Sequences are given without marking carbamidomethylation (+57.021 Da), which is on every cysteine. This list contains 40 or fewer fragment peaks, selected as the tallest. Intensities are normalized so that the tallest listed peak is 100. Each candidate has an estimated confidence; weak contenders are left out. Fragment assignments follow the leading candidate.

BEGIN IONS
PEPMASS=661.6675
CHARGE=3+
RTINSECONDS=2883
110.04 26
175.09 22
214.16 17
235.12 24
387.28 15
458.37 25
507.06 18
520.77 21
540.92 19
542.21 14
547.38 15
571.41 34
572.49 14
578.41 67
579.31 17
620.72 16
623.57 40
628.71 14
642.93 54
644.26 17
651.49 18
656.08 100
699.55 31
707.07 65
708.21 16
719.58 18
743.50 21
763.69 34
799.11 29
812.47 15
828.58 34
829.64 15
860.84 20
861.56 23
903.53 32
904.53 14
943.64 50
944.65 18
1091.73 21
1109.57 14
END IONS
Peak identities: 656.08 (precursor-H2O+++), 578.41 (b9++), 707.07 (b11++), 642.93 (b10++), 943.64 (y8+), 623.57 (y15+++), 828.58 (y7+), 571.41 (y5+), 763.69 (b12++), 903.53 (b7+), 699.55 (y6+), 799.11 (b13++), 110.04 (immonium H), 458.37 (y4+), 235.12 (a2+), 175.09 (y1+), 520.77 (b8++), 743.50 (b6+), 860.84 (y14++), 540.92 (y9++), 944.65 (y8+ M+1), 644.26 (b5+), 620.72 (y10++), 387.28 (y3+), 829.64 (y7+ M+1), 547.38 (b4+), 572.49 (y5+ M+1), 904.53 (b7+ M+1)
Peptide call: DFQRPVCHDEQLAVLR
Confidence in the match: 0.99
Molecular formula: C85H135N27O26S | Precursor mass error: +0.7 ppm | Explained intensity: 81% | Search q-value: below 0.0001 | Source protein: Uncharacterized protein (TGME49_319510, A0A125YM63) | Protein's organism: Toxoplasma gondii | Order not fixed by the main ion series: Q3-R4, V14-L15

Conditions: Taxonomy: Toxoplasma gondii. Digestion protease: trypsin. Instrument used: Orbitrap Eclipse. Low-resolution MS/MS; allow 0.5 m/z on fragment masses.